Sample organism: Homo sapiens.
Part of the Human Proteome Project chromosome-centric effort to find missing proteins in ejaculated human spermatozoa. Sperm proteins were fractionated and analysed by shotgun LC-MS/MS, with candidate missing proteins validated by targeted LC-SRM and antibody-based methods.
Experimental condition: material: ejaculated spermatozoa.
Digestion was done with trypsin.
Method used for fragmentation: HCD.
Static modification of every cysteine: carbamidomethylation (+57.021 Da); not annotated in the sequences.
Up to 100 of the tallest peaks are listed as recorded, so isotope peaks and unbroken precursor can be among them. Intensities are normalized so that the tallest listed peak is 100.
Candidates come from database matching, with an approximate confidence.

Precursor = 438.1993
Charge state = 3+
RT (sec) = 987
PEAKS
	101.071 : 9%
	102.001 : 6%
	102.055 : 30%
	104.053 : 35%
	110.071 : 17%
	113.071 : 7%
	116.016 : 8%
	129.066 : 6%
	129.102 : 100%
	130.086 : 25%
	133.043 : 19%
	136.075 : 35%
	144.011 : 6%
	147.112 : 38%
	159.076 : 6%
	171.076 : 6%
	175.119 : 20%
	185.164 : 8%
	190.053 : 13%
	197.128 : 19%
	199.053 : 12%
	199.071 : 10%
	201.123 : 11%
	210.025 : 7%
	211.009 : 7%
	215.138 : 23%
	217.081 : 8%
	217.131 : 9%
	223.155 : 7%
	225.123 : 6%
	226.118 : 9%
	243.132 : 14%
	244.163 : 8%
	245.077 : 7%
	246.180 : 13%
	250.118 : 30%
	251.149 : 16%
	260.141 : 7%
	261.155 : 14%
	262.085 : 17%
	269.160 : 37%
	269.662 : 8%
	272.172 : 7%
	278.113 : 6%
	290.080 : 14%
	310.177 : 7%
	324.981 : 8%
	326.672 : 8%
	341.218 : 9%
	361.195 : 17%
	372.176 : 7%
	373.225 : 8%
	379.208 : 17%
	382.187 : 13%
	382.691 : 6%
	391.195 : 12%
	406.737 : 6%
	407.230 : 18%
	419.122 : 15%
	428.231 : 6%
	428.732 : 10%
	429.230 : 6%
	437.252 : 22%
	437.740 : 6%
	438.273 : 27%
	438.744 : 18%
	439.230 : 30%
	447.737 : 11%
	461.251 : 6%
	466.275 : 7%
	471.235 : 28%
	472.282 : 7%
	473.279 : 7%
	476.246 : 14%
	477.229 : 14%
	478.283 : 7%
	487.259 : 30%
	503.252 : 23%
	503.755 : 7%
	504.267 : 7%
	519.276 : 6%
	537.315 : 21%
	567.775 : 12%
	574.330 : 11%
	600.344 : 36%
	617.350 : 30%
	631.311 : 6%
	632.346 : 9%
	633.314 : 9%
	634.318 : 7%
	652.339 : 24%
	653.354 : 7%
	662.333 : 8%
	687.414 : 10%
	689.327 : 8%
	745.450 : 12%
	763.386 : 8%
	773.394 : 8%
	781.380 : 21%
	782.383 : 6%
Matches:
* CEELEDARYK (99%)
Modified residues: only the fixed ones
Calculated mass: 1311.5765 Da
Error: -0.3 ppm
Protein: Tektin-4 (TEKT4, Q8WW24)
Taxon: Homo sapiens
Precursor neutral mass: 1311.576 Da
Residues whose order the peaks leave open: C1-E2
Matched peaks:
y1-H2O	129.10
y1	147.11
y4++	269.16
imm Y	136.08
imm E	102.06
y1-NH3	130.09
y5	652.34
y8-H2O++	503.25
y4	537.32
y6	781.38
a1	133.04
a2	262.09
b3	419.12
b2	290.08
y6-H2O++	382.19
y9-H2O++	567.78
y6++	391.20
y7++	447.74
y4++ isotope	269.66
y5++	326.67
y3	466.28
y2	310.18
y8-H2O++ isotope	503.76
int(EEL)	372.18
y6-H2O++ isotope	382.69
y6 isotope	782.38